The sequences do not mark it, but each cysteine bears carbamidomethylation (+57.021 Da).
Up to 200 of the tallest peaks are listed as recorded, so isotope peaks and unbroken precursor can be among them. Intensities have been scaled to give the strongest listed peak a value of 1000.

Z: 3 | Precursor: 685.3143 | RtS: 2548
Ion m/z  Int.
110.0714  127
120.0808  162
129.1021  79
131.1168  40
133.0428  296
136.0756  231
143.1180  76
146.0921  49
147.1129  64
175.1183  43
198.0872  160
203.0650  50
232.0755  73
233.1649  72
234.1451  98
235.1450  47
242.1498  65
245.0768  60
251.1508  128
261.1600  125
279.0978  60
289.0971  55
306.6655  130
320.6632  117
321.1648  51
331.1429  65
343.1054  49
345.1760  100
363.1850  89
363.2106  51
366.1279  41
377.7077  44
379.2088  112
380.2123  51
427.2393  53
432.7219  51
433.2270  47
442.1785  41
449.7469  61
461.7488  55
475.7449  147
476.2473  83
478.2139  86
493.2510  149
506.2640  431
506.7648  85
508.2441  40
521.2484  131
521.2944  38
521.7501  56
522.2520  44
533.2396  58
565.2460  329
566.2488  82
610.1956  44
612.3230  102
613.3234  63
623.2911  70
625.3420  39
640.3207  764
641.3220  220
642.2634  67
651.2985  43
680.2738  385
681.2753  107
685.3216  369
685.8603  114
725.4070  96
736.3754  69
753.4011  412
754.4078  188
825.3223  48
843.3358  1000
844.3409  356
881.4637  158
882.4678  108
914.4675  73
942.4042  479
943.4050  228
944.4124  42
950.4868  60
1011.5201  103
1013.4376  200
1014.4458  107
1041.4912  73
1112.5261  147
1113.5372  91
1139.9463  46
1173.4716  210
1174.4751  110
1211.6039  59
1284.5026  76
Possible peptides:
- LHQNFIQCAVYDSDESK - confident
Theoretical neutral mass: 2052.9211 Da
Precursor mass error: -0.0 ppm
Cleavages seen: 15 of 16
Source protein: Uncharacterized protein (LOC100305847, C6SWV3)
Position in protein: 74-90
Observed mass: 2052.921 Da
Order taken from the database: L1-H2
Ions assigned: y7 (843.3358); b5 (640.3207); y8 (942.4042); b6 (753.4011); y6 (680.2738); y7+i (844.3409); y5 (565.2460); imm. C(cam) (133.0428); imm. Y (136.0756); y8+i (943.4050); b5+i (641.3220); y10 (1173.4716); y9 (1013.4376); b6+i (754.4078); imm. F (120.0808); b7 (881.4637); b4 (493.2510); b9 (1112.5261); b8^2 (521.2484); b2 (251.1508); imm. H (110.0714); int FI (261.1600); b5^2 (320.6632); b3 (379.2088); y10+i (1174.4751); b7+i (882.4678); y9+i (1014.4458); y6+i (681.2753); a5 (612.3230); y3-H2O (345.1760); y2 (234.1451); a6 (725.4070); b9+i (1113.5372); y3 (363.1850); y4 (478.2139); y5+i (566.2488); y1-H2O (129.1021); y11-NH3 (1284.5026); b8 (1041.4912); int CA (232.0755); int FI-CO (233.1649); b5-NH3 (623.2911); b6-NH3 (736.3754); y11-H2O^2 (642.2634); int IQ (242.1498); int CAV (331.1429); y1 (147.1129); a5+i (613.3234); int DE (245.0768); int YD (279.0978); b10 (1211.6039); b8^2+i (521.7501); int QC (289.0971); b3+i (380.2123); b5^2+i (321.1648); b7-NH3^2 (432.7219); int DS (203.0650); y7-H2O (825.3223); b7-NH3^2+i (433.2270); b8^2+2i (522.2520); y8+2i (944.4124); int YDS (366.1279)

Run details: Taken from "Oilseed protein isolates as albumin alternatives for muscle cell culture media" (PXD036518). Sample conditions: organism: Glycine max; material: soybean protein isolate; extract: alkaline extraction, acid precipitation, soluble at pH 7.2, ultrafiltration 3 kDa. Enzyme used for proteolysis: trypsin. Mass spectrometer Orbitrap Exploris 480, fragmentation HCD.